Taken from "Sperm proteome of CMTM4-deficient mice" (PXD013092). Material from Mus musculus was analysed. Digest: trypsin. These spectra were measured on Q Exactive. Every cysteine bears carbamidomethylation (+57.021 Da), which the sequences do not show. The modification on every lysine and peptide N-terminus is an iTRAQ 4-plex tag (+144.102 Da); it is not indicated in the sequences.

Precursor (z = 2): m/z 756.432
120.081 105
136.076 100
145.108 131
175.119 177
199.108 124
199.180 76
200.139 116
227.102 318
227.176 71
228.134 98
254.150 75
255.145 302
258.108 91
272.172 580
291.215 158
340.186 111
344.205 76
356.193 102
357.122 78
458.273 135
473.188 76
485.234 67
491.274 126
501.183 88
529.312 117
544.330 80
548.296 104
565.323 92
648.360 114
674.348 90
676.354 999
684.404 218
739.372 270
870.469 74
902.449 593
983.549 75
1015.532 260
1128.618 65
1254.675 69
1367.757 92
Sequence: LEAALADVPELAR, probability 90%
Modifications: only the fixed ones
Share of listed intensity explained: 15%
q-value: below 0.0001
Measured neutral mass: 1510.849 Da
Interpreted peaks: {"y6": 684.404, "y1": 175.119, "b3": 458.273, "whole tag": 145.108, "b4": 529.312, "y9": 983.549, "y8": 870.469, "y12": 1254.675}